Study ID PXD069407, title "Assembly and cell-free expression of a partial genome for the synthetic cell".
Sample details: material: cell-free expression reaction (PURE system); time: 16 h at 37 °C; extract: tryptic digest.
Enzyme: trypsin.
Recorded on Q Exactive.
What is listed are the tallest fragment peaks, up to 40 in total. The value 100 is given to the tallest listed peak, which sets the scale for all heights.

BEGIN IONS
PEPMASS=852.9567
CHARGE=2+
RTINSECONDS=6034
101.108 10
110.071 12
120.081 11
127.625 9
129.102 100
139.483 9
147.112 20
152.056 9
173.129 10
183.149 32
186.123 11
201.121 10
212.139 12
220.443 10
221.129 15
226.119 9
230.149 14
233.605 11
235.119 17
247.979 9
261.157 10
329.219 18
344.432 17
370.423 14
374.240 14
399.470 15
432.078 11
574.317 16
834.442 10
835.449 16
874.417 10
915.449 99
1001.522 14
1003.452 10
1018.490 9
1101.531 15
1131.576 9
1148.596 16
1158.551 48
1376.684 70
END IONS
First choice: KTVPMFNEALAELNK (0.99)
Formula: C76H125N19O23S; Calculated mass: 1703.8916 Da; Mass error: +4.2 ppm; Share of listed intensity explained: 44%; Backbone bonds with an ion: 9 of 14; Source protein: Small ribosomal subunit protein uS2 (rpsB, P0A7V2); Location: 45-59; Stretches of unproven order: K1-T2, P4-M5, N7-A9, A11-E12
Annotation:
ion	m/z
a1	101.108
F immonium	120.081
y1-H2O	129.102
y1	147.112
b2-H2O	212.139
b2	230.149
y2	261.157
b3	329.219
y3	374.240
y5	574.317
y9	1001.522
b9	1018.490
b10	1131.576
y10	1148.596
y12	1376.684